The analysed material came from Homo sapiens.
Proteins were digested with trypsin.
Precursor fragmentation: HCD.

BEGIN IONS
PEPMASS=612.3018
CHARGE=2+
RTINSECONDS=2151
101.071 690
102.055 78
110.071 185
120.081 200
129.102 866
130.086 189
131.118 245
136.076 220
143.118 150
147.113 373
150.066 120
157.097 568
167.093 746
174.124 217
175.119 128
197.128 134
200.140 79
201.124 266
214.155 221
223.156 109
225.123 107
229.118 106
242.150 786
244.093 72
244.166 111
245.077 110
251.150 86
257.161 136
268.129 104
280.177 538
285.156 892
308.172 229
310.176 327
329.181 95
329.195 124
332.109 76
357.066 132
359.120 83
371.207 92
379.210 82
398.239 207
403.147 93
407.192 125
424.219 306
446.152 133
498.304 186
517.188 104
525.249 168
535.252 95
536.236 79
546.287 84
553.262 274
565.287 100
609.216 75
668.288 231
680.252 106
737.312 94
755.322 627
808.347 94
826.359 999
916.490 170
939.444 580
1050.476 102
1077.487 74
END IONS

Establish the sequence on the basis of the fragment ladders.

Neutral precursor mass: 1222.589 Da, from m/z 612.3018 at charge 2+.

y-ion series, C-terminus onward, starting at 19.018 (water plus a proton):
y1 147.113: +128.095 = K
y2 310.176: +163.063 = Y
y3 424.219: +114.043 = N
y4 553.262: +129.043 = E
y5 668.288: +115.026 = D
y6 755.322: +87.034 = S
y7 826.359: +71.037 = A
y8 939.444: +113.085 = L/I
Subtract the last y ion from the whole peptide (MH+): 284.15 = tentatively Q + R, order unknown

Take a proton (1.007) as the start and read the b series from the N-terminus:
b? 157.097: +156.090 = tentatively R, or G + V, order unknown
b? 285.156: +128.059 = Q
b? 398.239: +113.083 = L/I
b? 1077.487: +679.248 = a gap (residues unknown)
MH+ - H2O - last b ion: 128.10 = K

From these steps alone: {156.090}QLASDENYK. L is written for L/I.

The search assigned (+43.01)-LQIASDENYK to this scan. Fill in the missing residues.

156.090: (+43.01)-L, 156.090 by calculation
The peptide's calculated mass is 1222.583 Da.

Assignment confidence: 0.99
Annotated peaks: 826.359 y7, 285.156 b2, 129.102 a1, 242.150 internal QI, 101.071 imm. Q, 755.322 y6, 939.444 y8, 157.097 b1, 147.113 y1, 310.176 y2, 424.219 y3, 553.262 y4, 668.288 y5, 214.155 internal QI-CO, 136.076 imm. Y, 398.239 b3, 130.086 y1-NH3, 525.249 y9-H2O++, 257.161 a2, 446.152 internal SDEN, 407.192 y3-NH3, 245.077 internal DE, 268.129 b2-NH3, 1050.476 y9-NH3, 535.252 y4-H2O, 737.312 y6-H2O, 808.347 y7-H2O, 403.147 internal ASDE, 359.120 internal DEN, 536.236 y4-NH3, 102.055 imm. E, 332.109 internal SDE, 1077.487 b9, 244.093 internal EN